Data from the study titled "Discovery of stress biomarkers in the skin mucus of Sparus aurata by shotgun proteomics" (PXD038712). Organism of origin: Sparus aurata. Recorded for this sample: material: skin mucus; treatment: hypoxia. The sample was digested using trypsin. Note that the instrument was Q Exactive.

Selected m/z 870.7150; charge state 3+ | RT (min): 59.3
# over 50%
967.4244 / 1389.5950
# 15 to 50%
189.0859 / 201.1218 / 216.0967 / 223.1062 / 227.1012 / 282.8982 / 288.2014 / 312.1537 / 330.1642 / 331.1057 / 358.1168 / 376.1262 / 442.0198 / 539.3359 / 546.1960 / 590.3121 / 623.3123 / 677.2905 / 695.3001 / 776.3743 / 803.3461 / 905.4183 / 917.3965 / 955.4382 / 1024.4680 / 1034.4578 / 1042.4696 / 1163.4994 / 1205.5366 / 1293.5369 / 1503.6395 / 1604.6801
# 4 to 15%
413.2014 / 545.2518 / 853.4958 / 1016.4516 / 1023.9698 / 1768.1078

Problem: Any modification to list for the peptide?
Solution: Yes, it has carbamidomethylation on C3.

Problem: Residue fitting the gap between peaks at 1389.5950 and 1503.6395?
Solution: Delta = 114.0445; match: asparagine (N) (residue mass 114.0429).

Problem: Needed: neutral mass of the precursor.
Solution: In daltons, 2609.123, from (m/z − 1.00728) × 3.

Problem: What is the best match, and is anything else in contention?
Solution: STC(cam)SQITDITNPEEEEGEEDAKK (very strong)

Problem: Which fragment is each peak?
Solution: 189.0859 b2, 216.0967 internal-SQ, 227.1012 internal-PE, 312.1537 internal-ITD-H2O, 330.1642 internal-ITD, 331.1057 b3-H2O, 358.1168 internal-C(cam)SQ-H2O, 376.1262 internal-C(cam)SQ, 546.1960 b5-H2O, 590.3121 y5, 677.2905 b6, 695.3001 y12^2, 776.3743 y7, 905.4183 y8, 967.4244 y17^2, 1016.4516 y9-H2O, 1023.9698 y18^2, 1024.4680 y18^2 13C, 1034.4578 y9, 1163.4994 y10, 1389.5950 y12, 1503.6395 y13, 1604.6801 y14

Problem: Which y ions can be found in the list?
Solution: y5, y7, y8, y9, y10, y12, y13, y14, y17 and y18.